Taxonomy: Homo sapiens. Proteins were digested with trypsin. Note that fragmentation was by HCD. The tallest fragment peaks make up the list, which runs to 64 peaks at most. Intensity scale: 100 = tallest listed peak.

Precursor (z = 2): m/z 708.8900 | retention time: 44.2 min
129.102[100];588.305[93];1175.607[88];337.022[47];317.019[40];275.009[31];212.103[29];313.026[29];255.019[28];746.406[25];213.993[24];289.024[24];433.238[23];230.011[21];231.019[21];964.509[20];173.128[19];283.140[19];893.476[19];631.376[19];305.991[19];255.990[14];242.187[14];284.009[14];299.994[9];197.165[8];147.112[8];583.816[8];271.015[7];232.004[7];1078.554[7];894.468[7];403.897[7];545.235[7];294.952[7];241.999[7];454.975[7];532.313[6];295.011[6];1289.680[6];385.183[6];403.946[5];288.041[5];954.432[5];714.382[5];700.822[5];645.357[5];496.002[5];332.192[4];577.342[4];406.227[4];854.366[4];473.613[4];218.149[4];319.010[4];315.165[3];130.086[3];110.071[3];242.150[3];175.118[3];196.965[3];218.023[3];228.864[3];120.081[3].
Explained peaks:
147.112 → y1 +K
218.149 → y2 +A
332.192 → y3 +N
433.238 → y4 +T
532.313 → y5 +V
631.376 → y6 +V
746.406 → y7 +D
893.476 → y8 +F
964.509 → y9 +A
1078.554 → y10 +N
1175.607 → y11 +P
588.305 → y11^2
242.187 → b2 +KI
129.102 → y1-H2O
130.086 → y1-NH3
315.165 → y3-NH3
283.140 → int. PNA
545.235 → int. PNAFD
120.081 → immonium F
Leading candidate: KIPNAFDVVTNAK (0.90)
Molecular formula: C64H105N17O19 | Species: Homo sapiens | Order not shown by the fragments: K1-I2